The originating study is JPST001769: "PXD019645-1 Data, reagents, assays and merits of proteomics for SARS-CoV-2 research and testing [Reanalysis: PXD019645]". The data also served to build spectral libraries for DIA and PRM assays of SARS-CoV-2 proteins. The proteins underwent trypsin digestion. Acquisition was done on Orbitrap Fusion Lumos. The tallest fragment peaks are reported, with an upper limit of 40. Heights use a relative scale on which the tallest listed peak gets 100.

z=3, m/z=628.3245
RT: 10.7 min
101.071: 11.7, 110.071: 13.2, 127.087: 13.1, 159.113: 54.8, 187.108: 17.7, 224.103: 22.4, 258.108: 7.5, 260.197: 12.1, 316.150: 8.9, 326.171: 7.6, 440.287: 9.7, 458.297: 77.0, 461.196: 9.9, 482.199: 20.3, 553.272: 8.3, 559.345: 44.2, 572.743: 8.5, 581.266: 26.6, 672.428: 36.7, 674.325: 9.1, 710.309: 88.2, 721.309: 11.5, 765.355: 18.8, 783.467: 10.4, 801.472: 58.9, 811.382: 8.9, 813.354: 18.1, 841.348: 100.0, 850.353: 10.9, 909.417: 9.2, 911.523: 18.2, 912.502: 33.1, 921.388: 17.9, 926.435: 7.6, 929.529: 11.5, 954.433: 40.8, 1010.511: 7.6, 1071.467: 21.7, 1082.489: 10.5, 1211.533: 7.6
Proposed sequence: SQEHVEMLQEITPTLK
How sure: confident
Mods: none
Monoisotopic mass: 1881.9506 Da
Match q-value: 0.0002
Observed mass: 1881.952 Da
Residues the ladder does not order: S1-H4, P13-T14, L15-K16
Peaks accounted for:
841.348: b7
710.309: b6
458.297: y4
801.472: y7
559.345: y5
954.433: b8
672.428: y6
912.502: y8-NH3
581.266: b5
482.199: b4
911.523: y8-H2O
813.354: a7
110.071: immonium H
260.197: y2
101.071: immonium Q
929.529: y8
1082.489: b9
783.467: y7-H2O
440.287: y4-H2O
553.272: a5
1211.533: b10
926.435: a8
258.108: QE internal